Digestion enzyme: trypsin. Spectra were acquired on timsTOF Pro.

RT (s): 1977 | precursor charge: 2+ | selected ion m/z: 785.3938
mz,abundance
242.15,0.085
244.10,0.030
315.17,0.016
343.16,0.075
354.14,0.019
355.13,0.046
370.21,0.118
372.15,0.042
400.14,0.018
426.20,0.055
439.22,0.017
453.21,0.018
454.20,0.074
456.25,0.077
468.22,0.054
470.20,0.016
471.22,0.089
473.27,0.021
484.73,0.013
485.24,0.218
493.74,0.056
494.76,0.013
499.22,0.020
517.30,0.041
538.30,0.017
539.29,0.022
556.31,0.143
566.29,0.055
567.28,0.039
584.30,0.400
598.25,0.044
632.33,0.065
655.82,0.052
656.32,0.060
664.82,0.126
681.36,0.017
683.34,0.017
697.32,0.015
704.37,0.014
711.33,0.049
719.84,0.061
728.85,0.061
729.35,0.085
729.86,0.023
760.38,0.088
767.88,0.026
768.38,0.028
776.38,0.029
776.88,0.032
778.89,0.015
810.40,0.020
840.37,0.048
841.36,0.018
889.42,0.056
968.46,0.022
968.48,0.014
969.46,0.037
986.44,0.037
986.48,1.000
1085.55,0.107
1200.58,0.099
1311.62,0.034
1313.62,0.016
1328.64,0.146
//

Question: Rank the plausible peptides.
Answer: IQQDVPEGADQIEK
Assignment confidence: 0.99

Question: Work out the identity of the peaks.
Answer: 242.15 b2, 244.10 internal QD, 343.16 internal QDV, 370.21 b3, 372.15 internal QQD, 471.22 internal QQDV, 485.24 b4, 493.74 y9++, 517.30 y4, 556.31 a5, 566.29 b5-H2O, 567.28 b5-NH3, 584.30 b5, 598.25 internal PEGADQ, 632.33 y5, 655.82 y12-H2O++, 656.32 y12-H2O++ 13C, 664.82 y12++, 681.36 b6, 719.84 y13-H2O++, 728.85 y13++, 729.35 y13++ 13C, 760.38 y7, 776.88 prec-NH3++, 810.40 b7, 889.42 y8, 968.46 y9-H2O, 986.48 y9, 1085.55 y10, 1200.58 y11, 1328.64 y12

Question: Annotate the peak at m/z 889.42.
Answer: mz=889.42; ion=y8; description=the last 8 residues (EGADQIEK), charge 1+

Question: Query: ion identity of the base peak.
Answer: That's y9 at m/z 986.48, in other words the last 9 residues (PEGADQIEK), charge 1+.